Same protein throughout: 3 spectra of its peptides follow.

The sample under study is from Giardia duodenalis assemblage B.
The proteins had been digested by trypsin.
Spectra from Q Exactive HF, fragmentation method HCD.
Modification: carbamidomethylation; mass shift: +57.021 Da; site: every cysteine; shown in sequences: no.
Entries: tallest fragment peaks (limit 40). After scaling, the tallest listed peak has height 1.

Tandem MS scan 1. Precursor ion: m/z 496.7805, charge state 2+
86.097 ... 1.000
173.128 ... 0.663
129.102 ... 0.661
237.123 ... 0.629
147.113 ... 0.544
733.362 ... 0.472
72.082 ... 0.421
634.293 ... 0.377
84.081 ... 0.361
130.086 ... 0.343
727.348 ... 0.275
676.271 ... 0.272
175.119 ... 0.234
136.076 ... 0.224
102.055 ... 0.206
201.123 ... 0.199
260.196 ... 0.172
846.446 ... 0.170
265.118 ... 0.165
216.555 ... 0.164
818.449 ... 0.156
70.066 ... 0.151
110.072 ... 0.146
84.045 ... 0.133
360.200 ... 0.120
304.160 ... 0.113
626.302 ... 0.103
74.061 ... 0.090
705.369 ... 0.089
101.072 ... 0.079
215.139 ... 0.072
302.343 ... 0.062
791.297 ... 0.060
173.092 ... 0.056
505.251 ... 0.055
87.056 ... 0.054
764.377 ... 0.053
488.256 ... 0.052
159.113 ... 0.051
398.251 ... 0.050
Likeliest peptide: RYNAEVIK
Confidence: 0.98
Peak labels:
86.097 ... 1.000 Imm-L/I
173.128 ... 0.663 none
129.102 ... 0.661 y1-H2O
237.123 ... 0.629 none
147.113 ... 0.544 y1
733.362 ... 0.472 b6
72.082 ... 0.421 Imm-V
634.293 ... 0.377 b5
84.081 ... 0.361 Imm-K-NH3
130.086 ... 0.343 y1-NH3
727.348 ... 0.275 none
676.271 ... 0.272 none
175.119 ... 0.234 none
136.076 ... 0.224 Imm-Y
102.055 ... 0.206 Imm-E
201.123 ... 0.199 none
260.196 ... 0.172 y2
846.446 ... 0.170 b7
265.118 ... 0.165 none
216.555 ... 0.164 none
818.449 ... 0.156 a7
70.066 ... 0.151 none
110.072 ... 0.146 none
84.045 ... 0.133 Imm-E-H2O
360.200 ... 0.120 none
304.160 ... 0.113 none
626.302 ... 0.103 none
74.061 ... 0.090 none
705.369 ... 0.089 a6
101.072 ... 0.079 none
215.139 ... 0.072 none
302.343 ... 0.062 none
791.297 ... 0.060 none
173.092 ... 0.056 none
505.251 ... 0.055 b4
87.056 ... 0.054 Imm-N
764.377 ... 0.053 none
488.256 ... 0.052 none
159.113 ... 0.051 none
398.251 ... 0.050 none

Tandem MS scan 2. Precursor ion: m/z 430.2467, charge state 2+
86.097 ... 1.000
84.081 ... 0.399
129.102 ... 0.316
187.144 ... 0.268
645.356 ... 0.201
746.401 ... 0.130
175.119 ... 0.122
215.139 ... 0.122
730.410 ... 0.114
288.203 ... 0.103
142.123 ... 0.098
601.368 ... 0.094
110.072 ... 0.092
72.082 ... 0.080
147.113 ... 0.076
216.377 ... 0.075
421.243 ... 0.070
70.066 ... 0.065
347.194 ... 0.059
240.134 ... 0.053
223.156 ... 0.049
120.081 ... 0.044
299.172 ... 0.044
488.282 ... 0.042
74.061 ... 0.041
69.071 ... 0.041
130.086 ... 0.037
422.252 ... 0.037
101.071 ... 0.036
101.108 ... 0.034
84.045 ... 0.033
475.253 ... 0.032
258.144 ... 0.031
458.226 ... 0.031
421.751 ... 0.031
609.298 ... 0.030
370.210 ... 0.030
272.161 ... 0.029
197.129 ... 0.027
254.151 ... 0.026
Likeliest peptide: ITGIQAEK
Confidence: 0.99
Peak labels:
86.097 ... 1.000 Imm-L/I
84.081 ... 0.399 Imm-K-NH3
129.102 ... 0.316 y1-H2O
187.144 ... 0.268 a2
645.356 ... 0.201 y6
746.401 ... 0.130 y7
175.119 ... 0.122 none
215.139 ... 0.122 b2
730.410 ... 0.114 none
288.203 ... 0.103 none
142.123 ... 0.098 none
601.368 ... 0.094 none
110.072 ... 0.092 none
72.082 ... 0.080 none
147.113 ... 0.076 y1
216.377 ... 0.075 none
421.243 ... 0.070 prec-H2O++
70.066 ... 0.065 none
347.194 ... 0.059 y3
240.134 ... 0.053 none
223.156 ... 0.049 none
120.081 ... 0.044 none
299.172 ... 0.044 internal GIQ
488.282 ... 0.042 none
74.061 ... 0.041 Imm-T
69.071 ... 0.041 none
130.086 ... 0.037 y1-NH3
422.252 ... 0.037 none
101.071 ... 0.036 Imm-Q
101.108 ... 0.034 Imm-K
84.045 ... 0.033 Imm-E-H2O
475.253 ... 0.032 y4
258.144 ... 0.031 y2-H2O
458.226 ... 0.031 y4-NH3
421.751 ... 0.031 none
609.298 ... 0.030 none
370.210 ... 0.030 internal GIQA
272.161 ... 0.029 b3
197.129 ... 0.027 b2-H2O
254.151 ... 0.026 b3-H2O

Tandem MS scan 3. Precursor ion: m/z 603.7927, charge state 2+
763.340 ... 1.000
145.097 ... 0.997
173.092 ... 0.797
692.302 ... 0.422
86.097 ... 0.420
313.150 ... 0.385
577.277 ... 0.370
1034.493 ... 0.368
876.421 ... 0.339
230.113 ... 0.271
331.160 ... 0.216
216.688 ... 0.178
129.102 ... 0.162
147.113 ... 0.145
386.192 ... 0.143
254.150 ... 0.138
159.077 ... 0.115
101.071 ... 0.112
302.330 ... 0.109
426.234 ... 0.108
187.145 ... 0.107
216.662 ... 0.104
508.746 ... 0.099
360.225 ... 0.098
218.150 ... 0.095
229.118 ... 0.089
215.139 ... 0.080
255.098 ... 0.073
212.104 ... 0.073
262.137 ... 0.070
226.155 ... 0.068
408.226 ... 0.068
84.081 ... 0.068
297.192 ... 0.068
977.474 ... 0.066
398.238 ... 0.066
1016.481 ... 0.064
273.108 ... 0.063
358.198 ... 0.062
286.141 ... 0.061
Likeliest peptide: TAGTIADGCNVK
Confidence: 0.99
Peak labels:
763.340 ... 1.000 y7
145.097 ... 0.997 a2
173.092 ... 0.797 b2
692.302 ... 0.422 y6
86.097 ... 0.420 Imm-L/I
313.150 ... 0.385 b4-H2O
577.277 ... 0.370 y5
1034.493 ... 0.368 y10
876.421 ... 0.339 y8
230.113 ... 0.271 b3
331.160 ... 0.216 b4
216.688 ... 0.178 none
129.102 ... 0.162 y1-H2O
147.113 ... 0.145 y1
386.192 ... 0.143 none
254.150 ... 0.138 none
159.077 ... 0.115 internal GT
101.071 ... 0.112 none
302.330 ... 0.109 none
426.234 ... 0.108 b5-H2O
187.145 ... 0.107 internal TI-CO
216.662 ... 0.104 none
508.746 ... 0.099 y10-H2O++
360.225 ... 0.098 y3
218.150 ... 0.095 none
229.118 ... 0.089 none
215.139 ... 0.080 internal TI
255.098 ... 0.073 none
212.104 ... 0.073 b3-H2O
262.137 ... 0.070 none
226.155 ... 0.068 none
408.226 ... 0.068 none
84.081 ... 0.068 Imm-K-NH3
297.192 ... 0.068 none
977.474 ... 0.066 y9
398.238 ... 0.066 none
1016.481 ... 0.064 y10-H2O
273.108 ... 0.063 none
358.198 ... 0.062 none
286.141 ... 0.061 none

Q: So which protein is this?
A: Threonine dehydratase lateral transfer candidate (QR46_0980, A0A132NZ77).

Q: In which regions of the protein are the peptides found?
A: RYNAEVIK (614-621), ITGIQAEK (706-713), TAGTIADGCNVK (732-743).

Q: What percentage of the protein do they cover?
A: That is 28 of 943 residues, so 3%.